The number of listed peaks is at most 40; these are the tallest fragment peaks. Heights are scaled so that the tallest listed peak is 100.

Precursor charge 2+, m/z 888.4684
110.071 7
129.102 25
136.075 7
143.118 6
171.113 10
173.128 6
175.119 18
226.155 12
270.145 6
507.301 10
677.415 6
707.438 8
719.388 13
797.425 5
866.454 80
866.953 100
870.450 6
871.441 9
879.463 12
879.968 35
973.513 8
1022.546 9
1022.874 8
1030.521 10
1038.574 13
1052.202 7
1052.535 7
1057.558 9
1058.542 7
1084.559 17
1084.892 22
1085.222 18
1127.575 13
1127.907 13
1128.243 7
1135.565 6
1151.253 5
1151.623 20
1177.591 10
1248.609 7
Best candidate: TPALQAFGRDMTQLAR [weak]
Fragment matches: 171.113 a2 | 175.119 y1 | 270.145 b3 | 719.388 y6 | 879.463 prec-H2O++ | 879.968 prec-NH3++ | 1030.521 y9-NH3 | 1057.558 b10 | 1177.591 y10-NH3 | 1248.609 y11-NH3

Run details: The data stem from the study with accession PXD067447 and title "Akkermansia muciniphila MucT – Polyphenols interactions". This sample is of Akkermansia muciniphila ATCC BAA-835 origin. Experimental condition: strain: MucT (ATCC BAA-835); material: cells; medium: basal medium; treatment: vehicle control; time: 21 h. Protein digestion was performed with trypsin. Acquisition details: instrument Orbitrap Exploris 480, fragmentation HCD.